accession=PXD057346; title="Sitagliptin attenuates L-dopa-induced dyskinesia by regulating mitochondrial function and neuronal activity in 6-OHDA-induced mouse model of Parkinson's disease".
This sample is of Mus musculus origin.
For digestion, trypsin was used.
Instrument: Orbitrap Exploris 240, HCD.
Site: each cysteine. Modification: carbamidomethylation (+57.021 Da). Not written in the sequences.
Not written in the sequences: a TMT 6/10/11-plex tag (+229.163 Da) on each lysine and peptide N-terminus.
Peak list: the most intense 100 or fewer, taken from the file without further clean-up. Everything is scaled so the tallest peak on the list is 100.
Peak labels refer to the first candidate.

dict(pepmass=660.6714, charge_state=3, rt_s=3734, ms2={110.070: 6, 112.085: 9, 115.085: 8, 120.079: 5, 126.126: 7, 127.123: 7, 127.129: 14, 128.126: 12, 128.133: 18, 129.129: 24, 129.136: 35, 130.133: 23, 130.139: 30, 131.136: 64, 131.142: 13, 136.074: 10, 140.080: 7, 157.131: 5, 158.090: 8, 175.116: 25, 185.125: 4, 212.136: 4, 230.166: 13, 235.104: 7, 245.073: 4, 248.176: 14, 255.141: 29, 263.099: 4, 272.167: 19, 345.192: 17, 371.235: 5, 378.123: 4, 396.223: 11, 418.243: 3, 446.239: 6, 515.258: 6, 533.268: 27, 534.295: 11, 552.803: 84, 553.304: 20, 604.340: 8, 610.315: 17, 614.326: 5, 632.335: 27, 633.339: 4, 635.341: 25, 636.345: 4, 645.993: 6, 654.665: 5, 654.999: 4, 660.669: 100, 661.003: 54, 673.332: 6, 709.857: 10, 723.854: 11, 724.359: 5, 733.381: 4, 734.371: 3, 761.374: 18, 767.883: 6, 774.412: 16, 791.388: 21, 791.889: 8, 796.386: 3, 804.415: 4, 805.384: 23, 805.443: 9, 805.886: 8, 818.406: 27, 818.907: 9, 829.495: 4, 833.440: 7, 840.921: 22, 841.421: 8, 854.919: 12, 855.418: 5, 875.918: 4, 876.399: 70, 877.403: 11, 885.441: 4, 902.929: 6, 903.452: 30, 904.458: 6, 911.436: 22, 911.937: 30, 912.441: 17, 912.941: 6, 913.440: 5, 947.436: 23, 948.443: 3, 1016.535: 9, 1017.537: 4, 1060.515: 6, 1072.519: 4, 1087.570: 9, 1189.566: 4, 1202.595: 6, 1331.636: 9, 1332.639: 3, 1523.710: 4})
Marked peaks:
imm. R-NH3 112.085
reporter ion 126.126
reporter ion 127.123
reporter ion 127.129
reporter ion 128.126
reporter ion 128.133
reporter ion 129.129
reporter ion 129.136
reporter ion 130.133
reporter ion 130.139
reporter ion 131.136
reporter ion 131.142
imm. Y 136.074
internal AL-CO 157.131
y1-NH3 158.090
y1 175.116
internal AL 185.125
intact tag 230.166
internal ED 245.073
y2-NH3 255.141
y2 272.167
b1 345.192
y3 371.235
y6++ 396.223
a2 418.243
b2 446.239
b3-H2O 515.258
b3 533.268
y4 534.295
y9++ 552.803
y9++ isotope 553.304
a4 604.340
y10++ 610.315
b4-H2O 614.326
b4 632.335
b4 isotope 633.339
y5 635.341
y5 isotope 636.345
p-H2O+++ 654.665
p-H2O+++ isotope 654.999
p+++ 660.669
p+++ isotope 661.003
b10++ 673.332
b11++ 723.854
b11++ isotope 724.359
a5 733.381
b5 761.374
y13++ 767.883
y6-NH3 774.412
b12-H2O++ 796.386
b12++ 805.384
b12++ isotope 805.886
y14++ 818.406
y14++ isotope 818.907
b13++ 854.919
b13++ isotope 855.418
b6 876.399
b6 isotope 877.403
b14++ 903.452
b7 947.436
b7 isotope 948.443
y8-NH3 1016.535
y8-NH3 isotope 1017.537
b8 1060.515
y9-NH3 1087.570
b9 1189.566
y10-NH3 1202.595
y11-NH3 1331.636
y11-NH3 isotope 1332.639
Top hit: DTSVEDALERTYVPR (confidence 99%)
Modified residues: only the fixed ones
Molecular formula: C82[13C]4H139N22[15N]O30
Matched intensity: 81%
Bonds covered: 14 of 14
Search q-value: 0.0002
Measured neutral mass: 1978.992 Da
Order taken from the database: none